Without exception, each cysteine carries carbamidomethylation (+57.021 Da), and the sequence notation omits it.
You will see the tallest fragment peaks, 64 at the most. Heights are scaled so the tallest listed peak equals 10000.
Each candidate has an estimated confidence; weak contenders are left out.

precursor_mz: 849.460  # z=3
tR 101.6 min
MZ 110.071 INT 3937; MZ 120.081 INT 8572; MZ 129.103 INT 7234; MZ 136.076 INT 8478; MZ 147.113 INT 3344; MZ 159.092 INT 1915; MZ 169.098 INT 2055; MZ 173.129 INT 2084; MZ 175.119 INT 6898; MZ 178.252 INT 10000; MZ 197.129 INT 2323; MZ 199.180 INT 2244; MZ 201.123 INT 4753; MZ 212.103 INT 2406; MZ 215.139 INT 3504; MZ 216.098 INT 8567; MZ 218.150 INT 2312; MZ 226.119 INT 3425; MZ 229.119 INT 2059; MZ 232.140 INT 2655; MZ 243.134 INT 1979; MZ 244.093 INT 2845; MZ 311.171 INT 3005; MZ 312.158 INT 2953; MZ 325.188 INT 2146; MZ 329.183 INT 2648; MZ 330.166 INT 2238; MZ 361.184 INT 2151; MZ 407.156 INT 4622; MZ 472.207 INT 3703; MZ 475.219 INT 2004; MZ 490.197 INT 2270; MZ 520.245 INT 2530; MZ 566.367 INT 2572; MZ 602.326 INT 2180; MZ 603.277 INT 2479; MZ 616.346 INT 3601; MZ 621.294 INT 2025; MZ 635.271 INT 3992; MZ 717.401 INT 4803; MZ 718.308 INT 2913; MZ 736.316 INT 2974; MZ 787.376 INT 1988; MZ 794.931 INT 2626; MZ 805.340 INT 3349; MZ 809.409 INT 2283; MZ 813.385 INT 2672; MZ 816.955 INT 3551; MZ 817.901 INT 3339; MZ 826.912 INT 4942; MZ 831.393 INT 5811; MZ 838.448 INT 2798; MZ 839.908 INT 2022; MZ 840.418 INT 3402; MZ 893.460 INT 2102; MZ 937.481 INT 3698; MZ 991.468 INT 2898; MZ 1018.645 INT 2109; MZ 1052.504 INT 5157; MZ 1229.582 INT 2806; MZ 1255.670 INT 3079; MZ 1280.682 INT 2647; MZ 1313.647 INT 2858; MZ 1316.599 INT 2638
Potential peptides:
1. KPQVLPLIEIVSHTGFYDYQAK (90%)
Formula: C120H184N28O33
Explained intensity: 27%
Backbone bonds with an ion: 8 of 21
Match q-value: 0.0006
Assigned peaks: imm(F) at 120.08, imm(Y) at 136.08, y(1)-H2O at 129.10, y(2)-NH3 at 201.12, imm(H) at 110.07, y(1) at 147.11, y(8) at 991.47, y(10) at 1229.58, y(3)-NH3 at 329.18, y(11) at 1316.60, b(5) at 566.37, y(2) at 218.15, int. PQV at 325.19, b(9) at 1018.65, b(3)-NH3 2+ at 169.10, y(6) at 787.38

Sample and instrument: Source species: Moorella thermoacetica ATCC 39073. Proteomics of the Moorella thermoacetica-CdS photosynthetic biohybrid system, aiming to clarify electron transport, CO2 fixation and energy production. Conditions of this sample: strain: ATCC 39073. Proteins were subjected to digestion with trypsin. Mass spectrometer Orbitrap Fusion Lumos, fragmentation HCD.